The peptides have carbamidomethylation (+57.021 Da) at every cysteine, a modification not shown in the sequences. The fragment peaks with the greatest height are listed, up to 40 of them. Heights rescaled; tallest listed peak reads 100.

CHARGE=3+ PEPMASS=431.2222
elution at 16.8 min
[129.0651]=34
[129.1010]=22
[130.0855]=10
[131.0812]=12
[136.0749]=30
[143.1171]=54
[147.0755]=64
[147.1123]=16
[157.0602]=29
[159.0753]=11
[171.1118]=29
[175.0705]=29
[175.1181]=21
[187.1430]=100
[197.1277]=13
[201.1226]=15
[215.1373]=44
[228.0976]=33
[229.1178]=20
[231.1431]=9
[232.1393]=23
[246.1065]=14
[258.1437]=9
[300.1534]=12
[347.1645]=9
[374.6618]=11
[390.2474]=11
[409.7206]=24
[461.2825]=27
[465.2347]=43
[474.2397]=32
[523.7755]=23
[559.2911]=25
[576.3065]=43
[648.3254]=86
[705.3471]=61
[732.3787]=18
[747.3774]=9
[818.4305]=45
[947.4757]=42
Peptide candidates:
1) SSAVELEDASKR, 99%
Modifications: none
Cleavages seen: 9 of 11
Protein: Dynactin subunit 1 (dnc-1, E2JKZ0)
Organism: Caenorhabditis elegans
Stretches of unproven order: S10-K11
Matched peaks: int. SA-CO (131.0812) | int. AV-CO (143.1171) | a2 (147.0755) | b2-H2O (157.0602) | int. SA (159.0753) | int. AV (171.1118) | b2 (175.0705) | y1 (175.1181) | int. VE-CO (201.1226) | b3-H2O (228.0976) | int. VE (229.1178) | y4++ (231.1431) | b3 (246.1065) | int. SAV (258.1437) | int. AVE (300.1534) | y3 (390.2474) | y7++ (409.7206) | y4 (461.2825) | y8-H2O++ (465.2347) | y8++ (474.2397) | y9++ (523.7755) | y10++ (559.2911) | y5 (576.3065) | y6 (705.3471) | y7 (818.4305) | y8 (947.4757)

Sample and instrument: Sample origin: Caenorhabditis elegans. Conditions of this sample: material: embryos; treatment: heat stress (26 °C); extract: GFP-Trap immunoprecipitation. The peptides come from proteins digested with trypsin. Instrument: Orbitrap Exploris 480 (fragmentation by HCD).